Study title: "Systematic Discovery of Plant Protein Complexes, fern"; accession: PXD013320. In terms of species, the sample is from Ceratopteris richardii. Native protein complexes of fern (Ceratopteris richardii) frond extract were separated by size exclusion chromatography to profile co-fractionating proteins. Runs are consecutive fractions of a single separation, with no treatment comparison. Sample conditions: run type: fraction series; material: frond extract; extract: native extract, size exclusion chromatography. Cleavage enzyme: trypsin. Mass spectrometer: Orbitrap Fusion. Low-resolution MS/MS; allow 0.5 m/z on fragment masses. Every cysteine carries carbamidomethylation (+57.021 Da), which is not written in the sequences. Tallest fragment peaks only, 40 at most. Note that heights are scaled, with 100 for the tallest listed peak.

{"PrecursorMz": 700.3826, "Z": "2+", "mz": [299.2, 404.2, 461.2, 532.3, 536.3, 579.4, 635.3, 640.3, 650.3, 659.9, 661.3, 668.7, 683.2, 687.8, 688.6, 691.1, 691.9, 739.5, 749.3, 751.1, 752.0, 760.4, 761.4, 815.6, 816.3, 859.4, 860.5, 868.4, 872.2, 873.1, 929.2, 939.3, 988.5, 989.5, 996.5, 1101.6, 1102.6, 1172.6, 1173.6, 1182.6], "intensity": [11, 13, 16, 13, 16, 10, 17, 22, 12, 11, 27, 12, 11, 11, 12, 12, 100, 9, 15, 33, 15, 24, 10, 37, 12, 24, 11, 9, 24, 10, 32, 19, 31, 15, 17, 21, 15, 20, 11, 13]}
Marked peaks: 404.2: y3 +WAK | 461.2: y4 +G | 532.3: y5 +A | 661.3: y6 +E | 760.4: y7 +V | 859.4: y8 +V | 988.5: y9 +E | 1101.6: y10 +L | 1172.6: y11 +A | 299.2: b3 +NLA | 640.3: b6 +LEV | 739.5: b7 +V | 868.4: b8 +E | 939.3: b9 +A | 996.5: b10 +G | 1182.6: b11 +W | 761.4: y7 isotope | 860.5: y8 isotope | 989.5: y9 isotope | 1102.6: y10 isotope | 1173.6: y11 isotope
Plausible peptides: {"NLALEVVEAGWAK": "99%"}
Modified residues: none
Formula: C64H102N16O19
Calculated mass: 1398.7507 Da
Matched intensity: 47%
Bond coverage: 10 of 12